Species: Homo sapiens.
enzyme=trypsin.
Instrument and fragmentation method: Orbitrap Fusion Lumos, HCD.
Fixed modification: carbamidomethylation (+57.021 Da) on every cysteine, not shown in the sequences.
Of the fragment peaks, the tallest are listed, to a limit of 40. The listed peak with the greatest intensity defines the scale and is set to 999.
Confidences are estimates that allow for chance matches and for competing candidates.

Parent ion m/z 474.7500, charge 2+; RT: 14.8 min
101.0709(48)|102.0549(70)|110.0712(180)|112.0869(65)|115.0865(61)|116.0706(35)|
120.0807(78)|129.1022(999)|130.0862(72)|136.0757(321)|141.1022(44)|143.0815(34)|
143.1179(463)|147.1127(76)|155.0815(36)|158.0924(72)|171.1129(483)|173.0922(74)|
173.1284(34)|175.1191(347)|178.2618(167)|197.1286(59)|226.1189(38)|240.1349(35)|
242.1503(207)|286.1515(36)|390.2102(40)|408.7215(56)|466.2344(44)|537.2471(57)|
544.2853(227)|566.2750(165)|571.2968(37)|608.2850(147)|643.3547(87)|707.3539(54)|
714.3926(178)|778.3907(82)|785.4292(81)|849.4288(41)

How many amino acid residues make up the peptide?
Residues: 9.

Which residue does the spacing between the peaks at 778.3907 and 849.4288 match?
Here the gap is 71.0381, a match for alanine (A) with its residue mass of 71.0371.

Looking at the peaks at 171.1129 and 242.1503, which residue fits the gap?
A difference of 71.0374 is observed; it matches alanine (A), residue mass 71.0371.

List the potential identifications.
VAAVAM(+15.99)SQR
Match confidence: high, 99%
Also possible: none close

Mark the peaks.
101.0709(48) imm. Q|102.0549(70) none|110.0712(180) none|112.0869(65) imm. R-17|115.0865(61) none|116.0706(35) none|
120.0807(78) none|129.1022(999) none|130.0862(72) none|136.0757(321) none|141.1022(44) none|143.0815(34) none|
143.1179(463) a2|147.1127(76) none|155.0815(36) none|158.0924(72) y1-17|171.1129(483) b2|173.0922(74) none|
173.1284(34) none|175.1191(347) y1|178.2618(167) none|197.1286(59) none|226.1189(38) none|240.1349(35) none|
242.1503(207) b3|286.1515(36) y2-17|390.2102(40) y3|408.7215(56) none|466.2344(44) parent-17^2+|537.2471(57) y4|
544.2853(227) y5-64|566.2750(165) none|571.2968(37) none|608.2850(147) y5|643.3547(87) y6-64|707.3539(54) y6|
714.3926(178) y7-64|778.3907(82) y7|785.4292(81) y8-64|849.4288(41) y8

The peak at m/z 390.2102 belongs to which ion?
m/z: 390.2102 | Ion: y3 | Description: the last 3 residues (SQR), charge 1+

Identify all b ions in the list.
b2 and b3.

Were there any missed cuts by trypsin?
No, none.